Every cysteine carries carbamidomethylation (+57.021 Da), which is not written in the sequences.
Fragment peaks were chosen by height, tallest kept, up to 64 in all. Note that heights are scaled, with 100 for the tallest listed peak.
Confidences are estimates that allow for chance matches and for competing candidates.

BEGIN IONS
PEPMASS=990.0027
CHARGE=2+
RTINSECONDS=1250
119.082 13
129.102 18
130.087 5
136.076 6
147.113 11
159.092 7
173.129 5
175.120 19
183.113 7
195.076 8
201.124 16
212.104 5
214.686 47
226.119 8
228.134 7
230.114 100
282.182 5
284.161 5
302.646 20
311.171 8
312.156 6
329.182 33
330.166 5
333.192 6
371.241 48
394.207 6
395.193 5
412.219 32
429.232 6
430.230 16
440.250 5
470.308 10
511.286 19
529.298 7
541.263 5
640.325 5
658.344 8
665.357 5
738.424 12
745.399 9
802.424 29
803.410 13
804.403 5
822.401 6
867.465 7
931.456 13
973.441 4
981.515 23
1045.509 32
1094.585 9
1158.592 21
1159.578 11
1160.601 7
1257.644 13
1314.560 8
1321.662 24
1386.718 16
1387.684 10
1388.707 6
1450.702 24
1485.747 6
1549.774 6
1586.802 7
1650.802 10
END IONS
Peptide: TQVTVEYLNEGGAM[+15.9949]VPVR
Probability: 99%
Formula: C85H139N23O29S | Calculated mass: 1977.9830 Da | Error: +4.0 ppm | Intensity explained: 64% | Bonds covered: 12 of 17 | Protein match: S-adenosylmethionine synthase (LOC100843457, I1HF18) | Location: 172-189 | Neutral mass: 1977.991 Da | Stretches of unproven order: T1-Q2, N9-E10, G12-M14, P16-V17
Peak labels:
136.076: immonium Y
173.129: int. VT-CO
175.120: y1
183.113: int. VT-H2O
201.124: int. VT
212.104: b2-H2O
228.134: int. QV
230.114: b2
311.171: b3-H2O
312.156: b3-NH3
329.182: b3
330.166: int. TVE
371.241: y3
412.219: b4-H2O
429.232: int. VTVE
430.230: b4
470.308: y4
511.286: b5-H2O
529.298: b5
640.325: b6-H2O
658.344: b6
738.424: y8-CH4SO
745.399: y7
802.424: y8
867.465: y9-CH4SO
981.515: y10-CH4SO
1045.509: y10
1158.592: y11
1321.662: y12
1450.702: y13
1549.774: y14
1650.802: y15

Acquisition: The sample is from Brachypodium distachyon. Experimental condition: material: leaf; health: healthy; extract: co-immunoprecipitation eluate, in-gel trypsin digest. Cleaved with trypsin. Instrument and fragmentation method: Q Exactive HF, HCD.